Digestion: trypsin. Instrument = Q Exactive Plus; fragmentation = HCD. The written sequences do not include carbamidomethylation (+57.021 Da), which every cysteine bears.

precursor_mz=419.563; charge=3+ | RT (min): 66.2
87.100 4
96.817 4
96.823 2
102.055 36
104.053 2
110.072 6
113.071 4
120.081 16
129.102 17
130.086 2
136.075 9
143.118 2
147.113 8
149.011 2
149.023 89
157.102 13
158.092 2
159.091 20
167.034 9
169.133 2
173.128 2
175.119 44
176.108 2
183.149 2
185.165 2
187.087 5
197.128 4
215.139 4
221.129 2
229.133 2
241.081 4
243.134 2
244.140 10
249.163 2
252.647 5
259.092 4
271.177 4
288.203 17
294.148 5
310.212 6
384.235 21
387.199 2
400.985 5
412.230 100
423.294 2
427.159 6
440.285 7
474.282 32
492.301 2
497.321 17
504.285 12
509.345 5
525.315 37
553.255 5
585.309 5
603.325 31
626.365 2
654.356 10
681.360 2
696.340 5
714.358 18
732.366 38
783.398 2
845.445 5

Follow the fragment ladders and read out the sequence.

For precursor m/z 419.563 and charge 3+: neutral mass 1255.667 Da.

In the y series, reading runs from the C-terminus and begins at water plus a proton (19.018):
y1 175.119: +156.101 = R
y2 288.203: +113.084 = L/I
y3 474.282: +186.079 = W
y4 603.325: +129.043 = E
y5 732.366: +129.041 = E
y6 845.445: +113.079 = L/I
Going from the last y ion to the whole peptide (MH+): 411.23 = a gap, left open

b series, reading in from the N-terminus, initial value a proton (1.007):
b2 244.140: +243.133 = maybe D + K, or R + S; order not shown
b4 412.230: +168.090 = maybe A + P; order not shown
b5 525.315: +113.085 = L/I
b6 654.356: +129.041 = E
b7 783.398: +129.042 = E
Last b -> MH+ - H2O (whole peptide): 455.27 = a gap, left open

The steps fix [gap 243.133][gap 168.090]LEEWLR, where a mass stands for residues that they leave open. Each L may be isoleucine.

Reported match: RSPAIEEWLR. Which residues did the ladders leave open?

Gap 243.133 -> RS (243.133)
Gap 168.090 -> PA (168.090)
Total: 1255.667 Da calculated, 1255.667 Da from the precursor.

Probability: 99%
Fragment matches: 102.055 (imm(E)), 158.092 (y1-NH3), 159.091 (imm(W)), 175.119 (y1), 215.139 (internal IE-CO), 229.133 (y3-NH3^2+), 241.081 (internal EE-H2O), 243.134 (internal IE), 244.140 (b2), 259.092 (internal EE), 271.177 (y2-NH3), 288.203 (y2), 384.235 (a4), 412.230 (b4), 474.282 (y3), 497.321 (a5), 525.315 (b5), 585.309 (y4-H2O), 603.325 (y4), 626.365 (a6), 654.356 (b6), 714.358 (y5-H2O), 732.366 (y5), 783.398 (b7), 845.445 (y6)